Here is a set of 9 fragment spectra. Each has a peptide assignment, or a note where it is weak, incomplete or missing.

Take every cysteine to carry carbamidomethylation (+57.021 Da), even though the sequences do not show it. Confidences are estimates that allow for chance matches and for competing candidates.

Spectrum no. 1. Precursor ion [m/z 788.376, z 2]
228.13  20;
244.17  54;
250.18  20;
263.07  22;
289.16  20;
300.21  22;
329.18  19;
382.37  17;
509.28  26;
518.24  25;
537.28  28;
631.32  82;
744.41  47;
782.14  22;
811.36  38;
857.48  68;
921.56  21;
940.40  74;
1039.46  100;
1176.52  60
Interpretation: INTAHVEYETENR, 99%
Theoretical neutral mass: 1574.7325 Da
Bond coverage: 7 of 12
Observed mass: 1574.737 Da
Annotation: 228.13 (b2) | 289.16 (y2) | 329.18 (b3) | 509.28 (a5) | 537.28 (b5) | 811.36 (y6) | 940.40 (y7) | 1039.46 (y8) | 1176.52 (y9)

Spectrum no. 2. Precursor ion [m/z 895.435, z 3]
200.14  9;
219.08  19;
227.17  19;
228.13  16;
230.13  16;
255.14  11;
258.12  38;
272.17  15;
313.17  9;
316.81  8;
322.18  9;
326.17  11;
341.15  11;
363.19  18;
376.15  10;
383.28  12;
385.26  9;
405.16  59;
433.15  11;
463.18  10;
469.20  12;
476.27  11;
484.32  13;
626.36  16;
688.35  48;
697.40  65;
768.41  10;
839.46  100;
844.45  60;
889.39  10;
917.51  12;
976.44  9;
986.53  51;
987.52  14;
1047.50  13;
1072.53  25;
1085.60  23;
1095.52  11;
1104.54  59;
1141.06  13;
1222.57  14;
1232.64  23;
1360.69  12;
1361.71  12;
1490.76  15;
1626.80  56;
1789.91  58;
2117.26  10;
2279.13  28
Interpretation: AWM(ox)APQDQIHEQFVFPEEVLPR at M+1, 85%
Theoretical neutral mass: 2682.2901 Da
Bond coverage: 10 of 21
Observed mass: 2683.283 Da (M+1 peak)
Annotation: 219.08 (internal-M(ox)A) | 230.13 (a2) | 255.14 (y2-NH3) | 258.12 (b2) | 272.17 (y2) | 341.15 (internal-PQD) | 385.26 (y3) | 405.16 (b3) | 469.20 (internal-PQDQ) | 484.32 (y4) | 839.46 (y7) | 986.53 (y8) | 1047.50 (y17-NH3(2+)) | 1085.60 (y9) | 1104.54 (y18(2+)) | 1626.80 (y13) | 2279.13 (y19)

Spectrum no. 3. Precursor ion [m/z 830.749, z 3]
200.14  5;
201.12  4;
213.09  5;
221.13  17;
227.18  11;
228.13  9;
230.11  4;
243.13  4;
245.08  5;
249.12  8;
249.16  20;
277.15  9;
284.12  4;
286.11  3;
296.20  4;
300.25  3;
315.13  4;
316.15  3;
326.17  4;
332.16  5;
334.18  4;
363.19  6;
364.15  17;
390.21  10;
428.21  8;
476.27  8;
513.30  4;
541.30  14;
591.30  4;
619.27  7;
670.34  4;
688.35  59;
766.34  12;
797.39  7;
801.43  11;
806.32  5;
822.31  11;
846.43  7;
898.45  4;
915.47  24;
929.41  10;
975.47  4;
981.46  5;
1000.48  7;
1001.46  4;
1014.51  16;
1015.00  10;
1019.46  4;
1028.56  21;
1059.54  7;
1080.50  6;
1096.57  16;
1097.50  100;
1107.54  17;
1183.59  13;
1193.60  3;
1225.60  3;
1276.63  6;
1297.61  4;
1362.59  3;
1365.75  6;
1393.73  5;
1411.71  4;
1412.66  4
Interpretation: YLGEPVTQAVITVPAYFNDSQR plus a sodium ion in place of a proton (+21.982 Da), site not determined, 40%
Observed mass: 2489.225 Da
Annotation: 249.16 (a2) | 277.15 (b2) | 332.16 (internal-PAY) | 334.18 (b3) | 390.21 (y3) | 619.27 (y5) | 766.34 (y6) | 929.41 (y7) | 981.46 (b9) | 1097.50 (y9) | 1107.54 (y20(2+)) | 1193.60 (b11) | 1276.63 (b12-H2O) | 1297.61 (y11) | 1393.73 (b13)

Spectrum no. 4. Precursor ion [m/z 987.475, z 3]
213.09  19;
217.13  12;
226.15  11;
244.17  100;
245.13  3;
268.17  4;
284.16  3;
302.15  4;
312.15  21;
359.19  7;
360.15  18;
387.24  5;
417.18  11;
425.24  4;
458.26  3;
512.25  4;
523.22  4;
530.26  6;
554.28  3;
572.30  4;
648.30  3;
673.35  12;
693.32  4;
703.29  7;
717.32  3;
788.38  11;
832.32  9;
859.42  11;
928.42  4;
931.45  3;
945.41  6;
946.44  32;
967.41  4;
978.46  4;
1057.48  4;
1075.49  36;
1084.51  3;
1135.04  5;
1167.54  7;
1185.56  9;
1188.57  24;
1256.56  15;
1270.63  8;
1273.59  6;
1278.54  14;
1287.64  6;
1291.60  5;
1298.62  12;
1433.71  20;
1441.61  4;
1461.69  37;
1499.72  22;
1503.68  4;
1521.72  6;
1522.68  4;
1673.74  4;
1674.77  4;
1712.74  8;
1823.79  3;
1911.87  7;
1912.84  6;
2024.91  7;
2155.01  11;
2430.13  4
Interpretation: unassigned
Observed mass: 2959.403 Da

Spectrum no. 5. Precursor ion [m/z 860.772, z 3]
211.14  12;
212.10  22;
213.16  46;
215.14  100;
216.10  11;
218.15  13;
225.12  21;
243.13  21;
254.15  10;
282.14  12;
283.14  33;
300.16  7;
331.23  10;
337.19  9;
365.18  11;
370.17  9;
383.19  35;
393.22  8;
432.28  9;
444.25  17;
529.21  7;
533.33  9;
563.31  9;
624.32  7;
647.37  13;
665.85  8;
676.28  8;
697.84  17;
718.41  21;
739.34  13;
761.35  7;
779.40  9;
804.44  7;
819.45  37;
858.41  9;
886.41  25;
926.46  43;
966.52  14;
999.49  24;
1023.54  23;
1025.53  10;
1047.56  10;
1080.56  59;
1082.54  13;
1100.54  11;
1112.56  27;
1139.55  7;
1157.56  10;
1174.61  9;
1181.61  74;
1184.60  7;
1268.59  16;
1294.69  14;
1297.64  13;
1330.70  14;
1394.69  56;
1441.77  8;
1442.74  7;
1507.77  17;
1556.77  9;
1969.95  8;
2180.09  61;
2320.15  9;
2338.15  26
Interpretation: EIGTPIIM(diox)HDFLTGGFTANTTLAK, 85%
Theoretical neutral mass: 2579.2941 Da
Bond coverage: 18 of 23
Observed mass: 2579.294 Da
Annotation: 211.14 (internal-PI) | 215.14 (a2) | 216.10 (internal-NT) | 218.15 (y2) | 225.12 (b2-H2O) | 243.13 (b2) | 282.14 (b3-H2O) | 300.16 (b3) | 331.23 (y3) | 383.19 (b4-H2O) | 432.28 (y4) | 529.21 (internal-IM(diox)HD) | 533.33 (y5) | 624.32 (internal-PIIM(diox)H) | 647.37 (y6) | 718.41 (y7) | 739.34 (internal-PIIM(diox)HD) | 819.45 (y8) | 966.52 (y9) | 1023.54 (y10) | 1080.56 (y11) | 1139.55 (b10) | 1181.61 (y12) | 1268.59 (b11-H2O) | 1294.69 (y13) | 1441.77 (y14) | 1556.77 (y15) | 1969.95 (y18) | 2180.09 (y20) | 2320.15 (y22-H2O) | 2338.15 (y22)

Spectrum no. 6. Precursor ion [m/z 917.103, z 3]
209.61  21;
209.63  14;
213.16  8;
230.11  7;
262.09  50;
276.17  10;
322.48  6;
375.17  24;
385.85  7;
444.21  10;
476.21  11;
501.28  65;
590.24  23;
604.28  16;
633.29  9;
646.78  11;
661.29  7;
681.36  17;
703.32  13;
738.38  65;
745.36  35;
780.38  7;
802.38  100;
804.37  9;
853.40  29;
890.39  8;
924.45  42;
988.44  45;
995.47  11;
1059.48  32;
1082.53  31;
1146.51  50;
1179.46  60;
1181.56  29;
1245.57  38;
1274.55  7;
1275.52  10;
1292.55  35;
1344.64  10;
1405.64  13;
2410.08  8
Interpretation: NMITGAAQM(diox)DGGILVVSAADGPM(ox)PQTR, 20%; or NM(diox)ITGAAQMDGGILVVSAADGPM(ox)PQTR, 15%
Observed mass: 2748.287 Da
Annotation, taking the likeliest candidate: 213.16 (internal-LV) | 230.11 (internal-QT) | 276.17 (y2) | 501.28 (y4) | 681.36 (y6-CH4SO) | 738.38 (y7-CH4SO) | 745.36 (y6) | 802.38 (y7) | 853.40 (y8-CH4SO) | 924.45 (y9-CH4SO) | 988.44 (y9) | 1059.48 (y10) | 1146.51 (y11) | 1179.46 (b12) | 1245.57 (y12) | 1274.55 (b13-H2O) | 1275.52 (b13-NH3) | 1292.55 (b13) | 1344.64 (y13) | 1405.64 (b14)

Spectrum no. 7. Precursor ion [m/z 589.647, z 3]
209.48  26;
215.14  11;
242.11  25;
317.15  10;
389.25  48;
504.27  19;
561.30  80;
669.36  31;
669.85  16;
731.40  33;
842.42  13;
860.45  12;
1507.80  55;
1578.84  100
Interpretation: STAGIGTLLAEGIGDTIR, carrying a sodium ion in place of a proton (+21.982 Da) at an undetermined site, 40%
Observed mass: 1765.919 Da
Annotation: 215.14 (internal-TL) | 242.11 (b3-H2O) | 317.15 (b4) | 389.25 (y3) | 504.27 (y4) | 561.30 (y5) | 669.36 (y13(2+)) | 731.40 (y7) | 1507.80 (y15) | 1578.84 (y16)

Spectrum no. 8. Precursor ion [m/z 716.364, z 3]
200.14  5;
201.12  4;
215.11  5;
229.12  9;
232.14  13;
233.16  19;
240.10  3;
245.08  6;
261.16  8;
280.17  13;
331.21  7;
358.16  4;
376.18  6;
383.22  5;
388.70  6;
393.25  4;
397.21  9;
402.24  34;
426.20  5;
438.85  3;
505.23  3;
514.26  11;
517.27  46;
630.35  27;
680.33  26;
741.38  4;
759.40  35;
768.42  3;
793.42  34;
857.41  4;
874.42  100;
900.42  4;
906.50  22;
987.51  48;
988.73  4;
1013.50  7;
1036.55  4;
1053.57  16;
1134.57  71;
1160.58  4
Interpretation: AKENAP(ox)CLIFIDEIDAVGR, 75%
Observed mass: 2146.070 Da
Annotation: 200.14 (b2) | 201.12 (internal-ID-CO) | 215.11 (y2-NH3) | 229.12 (internal-ID) | 232.14 (y2) | 233.16 (internal-IF-CO) | 245.08 (internal-DE) | 261.16 (internal-IF) | 331.21 (y3) | 358.16 (internal-IDE) | 376.18 (internal-FID) | 402.24 (y4) | 426.20 (b4-NH3) | 505.23 (internal-FIDE) | 514.26 (b5) | 517.27 (y5) | 630.35 (y6) | 759.40 (y7) | 874.42 (y8) | 900.42 (b8) | 987.51 (y9) | 1013.50 (b9) | 1134.57 (y10) | 1160.58 (b10)

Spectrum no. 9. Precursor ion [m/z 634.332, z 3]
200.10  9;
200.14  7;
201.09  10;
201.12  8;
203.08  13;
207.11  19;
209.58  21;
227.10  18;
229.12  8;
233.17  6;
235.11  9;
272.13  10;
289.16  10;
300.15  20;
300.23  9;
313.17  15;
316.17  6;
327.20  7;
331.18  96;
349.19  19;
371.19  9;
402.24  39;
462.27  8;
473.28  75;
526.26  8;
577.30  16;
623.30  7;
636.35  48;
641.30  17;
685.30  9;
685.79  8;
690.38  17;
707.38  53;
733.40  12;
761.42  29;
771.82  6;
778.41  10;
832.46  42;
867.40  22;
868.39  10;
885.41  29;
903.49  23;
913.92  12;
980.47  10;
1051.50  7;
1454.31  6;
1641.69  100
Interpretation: EAGKWSPELAAALDLW(ox)K, 75%
Observed mass: 1899.974 Da
Annotation: 201.09 (b2) | 300.15 (internal-ALD) | 327.20 (internal-LAAA) | 331.18 (y2-H2O) | 349.19 (y2) | 371.19 (internal-AALD) | 462.27 (y3) | 526.26 (b10-H2O(2+)) | 577.30 (y4) | 641.30 (b6-H2O) | 690.38 (y5) | 761.42 (y6) | 832.46 (y7) | 867.40 (b8-H2O) | 868.39 (b8-NH3) | 885.41 (b8) | 903.49 (y8) | 980.47 (b9-H2O)

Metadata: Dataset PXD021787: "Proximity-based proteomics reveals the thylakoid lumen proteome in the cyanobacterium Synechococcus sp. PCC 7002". Species in the dataset: Synechococcus sp. and Picosynechococcus sp. PCC 7002. APEX2 proximity labelling was used to map the thylakoid lumen proteome of the cyanobacterium Synechococcus sp. PCC 7002. Biotinylated proteins from cells expressing lumen-targeted PsbU-APEX2 were compared with those from cells expressing cytoplasmic GFP-APEX2 (two independent samples each) by label-free proteomics. Enzyme used for proteolysis: trypsin. The peptides were measured on Q Exactive HF-X. Where isotope peaks gave a fragment's charge, it was converted to its singly charged m/z.